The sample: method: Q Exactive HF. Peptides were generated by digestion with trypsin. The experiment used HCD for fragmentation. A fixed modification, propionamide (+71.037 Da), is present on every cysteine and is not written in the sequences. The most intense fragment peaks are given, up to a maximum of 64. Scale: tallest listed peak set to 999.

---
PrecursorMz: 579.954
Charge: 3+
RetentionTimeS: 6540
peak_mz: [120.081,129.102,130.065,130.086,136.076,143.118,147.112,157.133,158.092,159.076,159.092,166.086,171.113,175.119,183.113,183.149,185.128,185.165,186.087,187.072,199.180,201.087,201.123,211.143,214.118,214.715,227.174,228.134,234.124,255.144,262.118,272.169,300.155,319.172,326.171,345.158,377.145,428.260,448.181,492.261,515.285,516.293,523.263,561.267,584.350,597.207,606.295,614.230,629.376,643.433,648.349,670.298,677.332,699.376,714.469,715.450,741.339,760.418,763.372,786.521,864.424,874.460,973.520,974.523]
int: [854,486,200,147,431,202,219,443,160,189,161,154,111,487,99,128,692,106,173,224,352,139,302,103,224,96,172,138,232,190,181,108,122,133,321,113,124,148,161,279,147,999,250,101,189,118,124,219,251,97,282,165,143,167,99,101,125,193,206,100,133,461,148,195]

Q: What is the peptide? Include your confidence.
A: NFDAILAETDGVM[Oxidation]VAR (confidence 99%)

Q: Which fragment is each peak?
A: 120.081 [imm F] | 175.119 [y_1] | 648.349 [y_6] | 492.261 [y_4] | 234.124 [a_2] | 763.372 [y_7] | 584.350 [y_6-CH4SO] | 262.118 [b_2] | 699.376 [y_7-CH4SO] | 448.181 [b_4] | 158.092 [y_1-NH3] | 428.260 [y_4-CH4SO] | 864.424 [y_8] | 377.145 [b_3] | 300.155 [internal DAI] | 561.267 [b_5]
Probably mixed in: LAVNMIPFPR (2+), giving 185.128 [b_2] | 516.293 [y_4] | 629.376 [y_5] | 760.418 [y_6] | 874.460 [y_7]